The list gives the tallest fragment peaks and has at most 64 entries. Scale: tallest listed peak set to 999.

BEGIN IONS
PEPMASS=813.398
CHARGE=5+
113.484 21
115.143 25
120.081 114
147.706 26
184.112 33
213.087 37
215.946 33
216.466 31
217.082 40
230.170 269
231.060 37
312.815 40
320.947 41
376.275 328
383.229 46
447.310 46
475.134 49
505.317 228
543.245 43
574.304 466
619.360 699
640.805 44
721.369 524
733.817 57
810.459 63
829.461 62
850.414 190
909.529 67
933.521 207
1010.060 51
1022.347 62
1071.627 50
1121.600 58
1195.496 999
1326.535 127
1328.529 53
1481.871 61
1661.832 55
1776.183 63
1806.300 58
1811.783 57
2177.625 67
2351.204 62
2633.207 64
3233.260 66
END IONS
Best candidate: [TMT6plex]-EGSAFEDDDMLVSTTTSNLLLESEQSTSNLNEK[TMT6plex] (90%)
Mods: a TMT 6/10/11-plex tag on the N-terminus and a TMT 6/10/11-plex tag on K33
Monoisotopic mass: 4061.9516 Da
Cleavages seen: 10 of 32
From protein: Double-strand-break repair protein rad21 homolog (RAD21, O60216)
Location: 173-205
Neutral mass: 4061.954 Da
Order not fixed by the main ion series: E1-A4, L11-Q25, S26-T27, S28-L30
Peaks accounted for: immonium F (120.081) | int(ES) (217.082) | whole tag (230.170) | int(DD) (231.060) | y1 (376.275) | int(EDDD) (475.134) | y2 (505.317) | b4 (574.304) | y3 (619.360) | b5 (721.369) | y5-17 (829.461) | b6 (850.414) | y6 (933.521) | y8 (1121.600) | b9 (1195.496) | b10 (1326.535)

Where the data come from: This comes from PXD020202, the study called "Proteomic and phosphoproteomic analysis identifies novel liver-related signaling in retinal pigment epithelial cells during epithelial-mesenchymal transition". The sample derives from Homo sapiens. Conditions of this sample: strain: hiPSC-derived retinal pigment epithelium (from IMR-90 fibroblast iPSCs); material: cells. Peptides were generated by digestion with trypsin. Analysis was carried out on Q Exactive. These are deconvoluted peaks, so an ion of higher charge, the precursor included, can appear at its 1+ m/z.